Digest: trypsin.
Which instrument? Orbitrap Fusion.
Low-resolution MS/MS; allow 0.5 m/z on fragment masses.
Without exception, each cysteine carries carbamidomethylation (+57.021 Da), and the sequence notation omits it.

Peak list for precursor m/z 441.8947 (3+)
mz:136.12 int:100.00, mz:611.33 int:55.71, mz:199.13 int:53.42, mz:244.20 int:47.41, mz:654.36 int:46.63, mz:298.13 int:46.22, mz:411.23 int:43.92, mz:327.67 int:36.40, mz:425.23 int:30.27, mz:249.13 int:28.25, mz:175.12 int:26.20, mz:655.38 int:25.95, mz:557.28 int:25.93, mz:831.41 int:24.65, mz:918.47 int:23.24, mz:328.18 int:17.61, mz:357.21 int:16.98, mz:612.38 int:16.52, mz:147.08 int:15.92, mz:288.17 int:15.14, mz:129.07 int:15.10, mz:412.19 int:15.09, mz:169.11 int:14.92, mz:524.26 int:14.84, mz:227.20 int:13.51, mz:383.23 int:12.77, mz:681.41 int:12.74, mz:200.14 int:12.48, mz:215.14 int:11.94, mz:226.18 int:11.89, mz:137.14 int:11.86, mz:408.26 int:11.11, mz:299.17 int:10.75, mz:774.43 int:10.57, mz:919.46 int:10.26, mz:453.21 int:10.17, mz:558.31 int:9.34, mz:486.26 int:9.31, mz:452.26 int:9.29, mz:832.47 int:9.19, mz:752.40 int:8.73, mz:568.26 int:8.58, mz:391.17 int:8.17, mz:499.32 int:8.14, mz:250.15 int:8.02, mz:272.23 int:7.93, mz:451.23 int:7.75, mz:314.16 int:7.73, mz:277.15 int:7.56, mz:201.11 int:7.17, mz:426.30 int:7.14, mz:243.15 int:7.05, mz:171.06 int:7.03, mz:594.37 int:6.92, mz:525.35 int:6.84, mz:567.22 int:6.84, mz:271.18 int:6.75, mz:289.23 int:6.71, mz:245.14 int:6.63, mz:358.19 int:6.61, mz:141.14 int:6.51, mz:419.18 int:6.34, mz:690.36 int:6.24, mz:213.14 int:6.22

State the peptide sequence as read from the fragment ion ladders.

Precursor record: m/z 441.8947 | charge 3+ | neutral mass 1322.662 Da.

y ions in order from the C-terminus, measured from water plus a proton (19.018):
y1 175.12: +156.10 = R
y2 288.17: +113.05 = L/I
y3 425.23: +137.06 = H
y4 524.26: +99.03 = V
y5 611.33: +87.07 = S
y6 774.43: +163.10 = Y
y7 831.41: +56.98 = G
y8 918.47: +87.06 = S
The gap from the last y ion to the whole peptide (MH+) is 405.20, which corresponds to an open gap

Putting the steps together: [405.20]SGYSVHLR. This is not a full sequence. L is written for L/I.

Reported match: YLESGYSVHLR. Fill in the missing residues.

405.20 Da is YLE, whose residues add up to 405.190.
Total: 1322.662 Da calculated, 1322.662 Da from the precursor.

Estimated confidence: 0.99
Annotated peaks: 136.12 -> Imm-Y, 175.12 -> y(1), 213.14 -> y(3)²⁺, 249.13 -> a(2), 271.18 -> y(2)-NH3, 277.15 -> b(2), 288.17 -> y(2), 357.21 -> b(6)²⁺, 425.23 -> y(3), 426.30 -> y(3) iso1, 524.26 -> y(4), 525.35 -> y(4) iso1, 594.37 -> y(5)-NH3, 611.33 -> y(5), 612.38 -> y(5) iso1, 774.43 -> y(6), 831.41 -> y(7), 832.47 -> y(7) iso1, 918.47 -> y(8), 919.46 -> y(8) iso1